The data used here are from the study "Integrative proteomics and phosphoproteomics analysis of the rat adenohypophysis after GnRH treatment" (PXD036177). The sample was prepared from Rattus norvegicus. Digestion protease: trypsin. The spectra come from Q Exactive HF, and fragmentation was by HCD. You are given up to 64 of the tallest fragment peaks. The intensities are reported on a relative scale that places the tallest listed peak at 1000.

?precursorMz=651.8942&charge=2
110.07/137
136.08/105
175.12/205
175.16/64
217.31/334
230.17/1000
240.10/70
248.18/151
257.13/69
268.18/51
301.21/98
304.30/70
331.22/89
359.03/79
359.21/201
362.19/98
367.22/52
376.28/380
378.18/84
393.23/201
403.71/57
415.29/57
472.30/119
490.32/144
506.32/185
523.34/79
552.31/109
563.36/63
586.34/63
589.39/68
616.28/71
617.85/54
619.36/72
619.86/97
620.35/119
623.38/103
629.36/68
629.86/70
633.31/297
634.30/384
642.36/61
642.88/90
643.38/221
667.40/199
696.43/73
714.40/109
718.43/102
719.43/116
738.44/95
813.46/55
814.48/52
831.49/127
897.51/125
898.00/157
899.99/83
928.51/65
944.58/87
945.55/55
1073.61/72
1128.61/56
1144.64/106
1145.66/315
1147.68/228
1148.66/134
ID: (tmt)-EINQVNK(tmt) (very high, 99%)
Chemical formula: C51[13C]8H101N13[15N]2O17 | Calculated monoisotopic mass: 1301.7709 Da | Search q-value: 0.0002 | Measured neutral mass: 1301.774 Da | Residues whose order the peaks leave open: none
Ion assignments:
230.17 → tag ion
331.22 → a(1)
359.21 → b(1)
376.28 → y(1)
472.30 → b(2)
490.32 → y(2)
586.34 → b(3)
589.39 → y(3)
643.38 → precursor-NH3++
714.40 → b(4)
813.46 → b(5)
814.48 → y(5)-NH3
831.49 → y(5)
944.58 → y(6)